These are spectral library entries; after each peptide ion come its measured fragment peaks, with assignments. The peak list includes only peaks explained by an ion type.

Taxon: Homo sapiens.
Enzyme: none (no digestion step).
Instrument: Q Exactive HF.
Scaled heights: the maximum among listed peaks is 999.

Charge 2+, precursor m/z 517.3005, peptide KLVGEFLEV
72.082	916 (imm V)
84.045	205 (imm E-H2O)
84.082	312 (imm K-NH3)
86.097	999 (imm L/I)
102.056	463 (imm E)
118.087	823 (y1)
120.082	229 (imm F)
215.140	46 (internal LE-CO)
229.119	618 (y2-H2O)
233.166	43 (internal FL-CO)
243.135	101 (internal LE)
247.130	80 (y2)
261.160	47 (internal FL)
323.245	31 (b3-H2O)
334.141	61 (internal GEF)
341.256	87 (b3)
390.203	42 (internal EFL)
399.226	30 (internal LVGE)
433.209	56 (internal VGEF)
447.227	55 (internal GEFL)
527.321	121 (b5)
656.380	40 (b6-H2O)
674.390	605 (b6)
759.479	87 (a7)
769.468	25 (b7-H2O)
787.474	394 (b7)
888.520	29 (a8)
916.517	237 (b8)
Certainty: near certain, 99%

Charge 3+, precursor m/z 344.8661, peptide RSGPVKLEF
72.082	274 (imm V)
84.045	77 (imm E-H2O)
84.082	383 (imm K-NH3)
86.097	662 (imm L/I)
120.081	999 (imm F)
166.087	314 (y1)
242.187	62 (internal KL)
243.135	59 (internal LE)
273.167	99 (a3)
277.120	71 (y2-H2O)
301.162	801 (b3)
469.289	123 (a5)
497.286	266 (b5)
625.379	108 (b6)
635.378	58 (y5)
Certainty: near certain, 98%

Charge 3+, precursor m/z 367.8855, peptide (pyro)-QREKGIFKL
84.045	20 (a1)
84.081	365 (imm K-NH3)
86.097	999 (imm L/I)
120.081	115 (imm F)
132.102	220 (y1)
260.198	41 (y2)
268.141	56 (b2)
397.183	20 (b3)
407.265	53 (y3)
525.278	51 (b4)
582.297	39 (b5)
667.389	74 (a6)
695.383	51 (b6)
814.456	88 (a7)
842.456	124 (b7)
Certainty: near certain, 99%